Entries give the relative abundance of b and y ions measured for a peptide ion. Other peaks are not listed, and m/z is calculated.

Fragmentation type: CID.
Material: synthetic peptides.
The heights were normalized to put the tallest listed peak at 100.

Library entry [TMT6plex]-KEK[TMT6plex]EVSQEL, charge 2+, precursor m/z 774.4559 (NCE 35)
487.308	59	b2
536.842	37	b5 2+
580.358	23	b6 2+
644.387	63	b7 2+
708.909	100	b8 2+
844.566	2	b3
973.608	4	b4
1061.604	17	y7
1072.677	5	b5
1159.709	4	b6
1287.767	1	b7

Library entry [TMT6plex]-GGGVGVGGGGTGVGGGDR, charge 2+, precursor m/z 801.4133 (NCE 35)
287.192	15	b1
290.146	2	y2
344.213	8	b2
347.167	5	y3
401.235	40	b3
404.189	7	y4
445.210	3	y11 2+
461.210	17	y5
473.720	10	y12 2+
500.303	56	b4
523.255	4	y13 2+
557.324	77	b5
560.279	10	y6
601.300	5	y15 2+
617.300	19	y7
629.810	15	y16 2+
656.393	75	b6
658.321	7	y17 2+
713.414	28	b7
718.348	8	y8
770.436	57	b8
775.369	12	y9
827.457	19	b9
832.391	17	y10
884.479	14	b10
889.412	21	y11
946.434	99	y12
985.526	26	b11
1042.548	30	b12
1045.502	26	y13
1102.524	95	y14
1141.616	48	b13
1198.638	21	b14
1201.592	10	y15
1255.659	8	b15
1258.613	26	y16
1312.681	3	b16
1315.635	13	y17
1427.708	100	b17

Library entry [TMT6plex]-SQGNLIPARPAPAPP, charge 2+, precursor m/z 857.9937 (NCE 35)
445.261	1	b2
502.282	1	b3
583.846	1	b9 2+
616.325	6	b4
667.891	3	b11 2+
705.404	2	y7
716.417	2	b12 2+
729.409	14	b5
751.936	10	b13 2+
776.441	3	y8
800.462	100	b14 2+
842.493	19	b6
873.494	26	y9
986.578	6	y10
1099.662	3	y11
1166.684	1	b9
1213.705	1	y12
1270.727	4	y13
1334.774	1	b11
1398.785	1	y14
1502.864	3	b13

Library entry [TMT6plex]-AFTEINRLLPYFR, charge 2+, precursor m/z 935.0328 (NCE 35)
301.207	12	b1
322.187	1	y2
448.276	12	b2
482.790	1	y7 2+
485.251	3	y3
531.301	9	b7 2+
549.323	9	b3
582.303	31	y4
587.843	6	b8 2+
596.353	6	y9 2+
644.385	13	b9 2+
660.875	4	y10 2+
678.366	31	b4
692.911	6	b10 2+
695.388	12	y5
711.399	4	y11 2+
774.443	26	b11 2+
784.933	6	y12 2+
791.450	21	b5
808.472	24	y6
847.977	37	b12 2+
905.493	100	b6
964.573	3	y7
1061.594	21	b7
1078.616	4	y8
1174.678	15	b8
1191.700	12	y9
1287.762	37	b9
1421.790	1	y11
1547.878	4	b11
1568.858	1	y12
1694.947	22	b12

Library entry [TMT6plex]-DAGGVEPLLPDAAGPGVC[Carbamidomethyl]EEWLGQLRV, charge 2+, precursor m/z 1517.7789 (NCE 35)
473.256	6	b3
530.277	15	b4
572.352	2	y5
629.346	28	b5
685.436	3	y6
758.388	79	b6
771.890	1	y13 2+
855.441	19	b7
871.515	9	y7
968.525	53	b8
977.478	2	y18 2+
1000.557	7	y8
1034.020	2	y19 2+
1081.609	78	b9
1090.562	2	y20 2+
1129.600	2	y9
1139.089	1	y21 2+
1178.662	2	b10
1253.144	1	y23 2+
1281.655	5	y24 2+
1289.631	14	y10
1293.689	50	b11
1345.684	3	y26 2+
1364.726	11	b12
1388.699	5	y11
1435.763	22	b13
1445.721	7	y12
1459.239	11	b26 2+
1492.785	7	b14
1542.773	16	y13
1589.837	1	b15
1599.795	40	y14
1646.859	2	b16
1670.832	15	y15
1741.869	86	y16
1745.927	4	b17
1856.896	6	y17
1905.958	2	b18
1953.949	100	y18

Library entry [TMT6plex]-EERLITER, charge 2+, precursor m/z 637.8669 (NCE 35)
259.650	1	y4 2+
304.162	4	y2
316.192	1	y5 2+
359.213	42	b1
379.224	5	b4 2+
394.243	7	y6 2+
405.209	6	y3
435.766	6	b5 2+
458.764	71	y7 2+
486.290	6	b6 2+
488.255	39	b2
518.293	10	y4
550.811	42	b7 2+
631.377	23	y5
644.357	4	b3
757.441	6	b4
787.478	22	y6
870.525	7	b5
916.521	27	y7
971.572	7	b6
1100.615	100	b7

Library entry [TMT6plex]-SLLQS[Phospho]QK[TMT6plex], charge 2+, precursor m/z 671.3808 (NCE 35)
317.202	5	b1
376.276	100	y1
400.199	7	y4 2+
430.286	4	b2
456.741	5	y5 2+
504.334	3	y2
513.283	9	y6 2+
543.370	21	b3
799.391	3	y4
838.427	8	b5
912.475	2	y5
966.486	21	b6
1025.559	1	y6

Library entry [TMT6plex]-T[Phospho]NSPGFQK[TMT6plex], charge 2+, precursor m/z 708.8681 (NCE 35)
376.276	17	y1
403.242	3	y5 2+
411.184	21	b1
446.758	2	y6 2+
503.780	1	y7 2+
504.334	11	y2
525.227	8	b2
612.259	29	b3
651.403	61	y3
766.333	2	b5
805.477	100	y5
892.509	18	y6
913.402	5	b6
1006.552	47	y7
1041.460	9	b7

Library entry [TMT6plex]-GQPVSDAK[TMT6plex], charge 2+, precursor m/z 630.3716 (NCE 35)
287.192	12	b1
325.190	1	y4 2+
374.724	1	y5 2+
376.276	19	y1
415.250	38	b2
447.313	100	y2
487.279	3	y7 2+
512.303	2	b3
562.340	7	y3
611.371	18	b4
649.372	13	y4
698.403	3	b5
748.440	4	y5
813.430	84	b6
845.493	62	y6
884.468	4	b7
973.552	4	y7

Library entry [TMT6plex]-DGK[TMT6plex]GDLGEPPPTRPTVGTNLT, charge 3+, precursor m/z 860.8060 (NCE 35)
345.197	10	b1
466.266	48	b5 2+
522.808	6	b6 2+
530.293	5	y10 2+
551.319	15	b7 2+
578.820	1	y11 2+
615.840	100	b8 2+
627.346	11	y12 2+
664.367	21	b9 2+
675.872	32	y13 2+
712.893	5	b10 2+
759.477	1	b3
768.904	2	y15 2+
802.430	11	y8
811.943	14	b12 2+
816.498	1	b4
825.446	1	y16 2+
889.994	5	b13 2+
931.525	5	b5
958.532	1	y9
989.044	3	b15 2+
1038.578	3	b16 2+
1044.609	1	b6
1059.579	4	y10
1067.089	1	b17 2+
1090.100	2	y19 2+
1101.630	3	b7
1117.613	3	b18 2+
1118.610	19	y20 2+
1156.632	5	y11
1174.634	8	b19 2+
1230.673	31	b8
1231.176	17	b20 2+
1253.685	11	y12
1350.738	37	y13
1536.802	1	y15
1649.886	9	y16

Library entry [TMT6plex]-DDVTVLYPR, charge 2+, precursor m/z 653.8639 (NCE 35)
272.172	9	y2
345.197	18	b1
435.235	9	y3
460.224	82	b2
548.319	11	y4
559.292	14	b3
647.388	9	y5
660.340	13	b4
748.435	23	y6
759.409	44	b5
847.504	100	y7
872.493	70	b6
962.531	33	y8
1035.556	40	b7
1132.609	5	b8

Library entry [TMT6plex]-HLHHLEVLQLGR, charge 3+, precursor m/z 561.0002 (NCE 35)
175.119	4	y1
232.140	2	y2
309.190	5	b3 2+
345.224	8	y3
367.229	7	b1
377.719	100	b4 2+
434.261	56	b5 2+
473.283	22	y4
480.313	19	b2
498.782	76	b6 2+
532.814	75	y9 2+
548.317	34	b7 2+
586.367	34	y5
601.344	7	y10 2+
604.859	15	b8 2+
617.372	80	b3
657.886	6	y11 2+
668.888	18	b9 2+
685.436	34	y6
725.430	8	b10 2+
754.431	17	b4
814.478	77	y7
927.562	46	y8
1064.621	4	y9